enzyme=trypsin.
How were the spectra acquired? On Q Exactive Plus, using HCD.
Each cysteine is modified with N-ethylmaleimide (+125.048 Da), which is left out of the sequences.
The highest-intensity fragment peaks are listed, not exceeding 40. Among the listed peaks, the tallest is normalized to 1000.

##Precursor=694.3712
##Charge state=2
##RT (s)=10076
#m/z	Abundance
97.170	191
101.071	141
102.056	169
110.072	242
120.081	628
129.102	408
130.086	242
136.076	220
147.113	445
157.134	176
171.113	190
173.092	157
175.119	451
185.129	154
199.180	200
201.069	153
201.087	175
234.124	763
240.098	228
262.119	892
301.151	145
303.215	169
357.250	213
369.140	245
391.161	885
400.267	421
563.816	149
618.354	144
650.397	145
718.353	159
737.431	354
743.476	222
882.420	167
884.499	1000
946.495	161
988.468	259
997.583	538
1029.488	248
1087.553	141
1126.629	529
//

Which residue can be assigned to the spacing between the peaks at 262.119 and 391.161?
Here the gap is 129.042, a match for glutamate (E) with its residue mass of 129.043.

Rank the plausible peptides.
NFEIFSTFVKR, secure, 99%

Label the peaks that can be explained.
102.056: immonium E
120.081: immonium F
175.119: y1
234.124: a2
262.119: b2
303.215: y2
391.161: b3
563.816: y9^2+
650.397: y5
737.431: y6
884.499: y7
997.583: y8
1126.629: y9

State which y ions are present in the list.
y1, y2, y5, y6, y7, y8 and y9.